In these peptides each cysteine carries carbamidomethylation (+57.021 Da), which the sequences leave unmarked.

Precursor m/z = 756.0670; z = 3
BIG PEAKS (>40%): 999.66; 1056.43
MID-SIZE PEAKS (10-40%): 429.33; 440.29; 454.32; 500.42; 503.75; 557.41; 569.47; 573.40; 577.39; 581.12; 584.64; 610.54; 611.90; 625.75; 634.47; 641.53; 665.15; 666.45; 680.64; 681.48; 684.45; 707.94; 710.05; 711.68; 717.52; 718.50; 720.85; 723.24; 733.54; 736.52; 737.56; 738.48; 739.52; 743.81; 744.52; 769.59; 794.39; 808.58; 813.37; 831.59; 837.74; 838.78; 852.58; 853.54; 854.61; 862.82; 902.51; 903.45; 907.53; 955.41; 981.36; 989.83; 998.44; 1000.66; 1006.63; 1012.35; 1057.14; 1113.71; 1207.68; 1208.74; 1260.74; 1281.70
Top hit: DR[+10.0083]EGIVQVVFNPAFSEEALK[+8.0142] (confidence 99%)
Explained intensity: 45%; Backbone bonds with an ion: 9 of 19; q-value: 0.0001; Source protein: Aspartate--tRNA ligase (aspS, A6QHH2); Protein's organism: Staphylococcus aureus; Neutral mass: 2265.179 Da; Residues whose order the peaks leave open: D1-Q7, S15-L19
Ion assignments:
440.29,a4
454.32,b8²⁺
500.42,y9²⁺
557.41,y10²⁺
577.39,b10²⁺
634.47,b11²⁺
666.45,y6-H2O
680.64,y12²⁺
684.45,y6
718.50,b13²⁺
808.58,b7
831.59,y7
902.51,y8
907.53,b8
999.66,y9
1000.66,y9 iso1
1006.63,b9
1056.43,b19²⁺
1113.71,y10
1260.74,y11

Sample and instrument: Sample organism: Staphylococcus aureus subsp. aureus str. Newman. Digestion: trypsin. Note that fragmentation was by CID. Fragment tolerance: 0.5 m/z.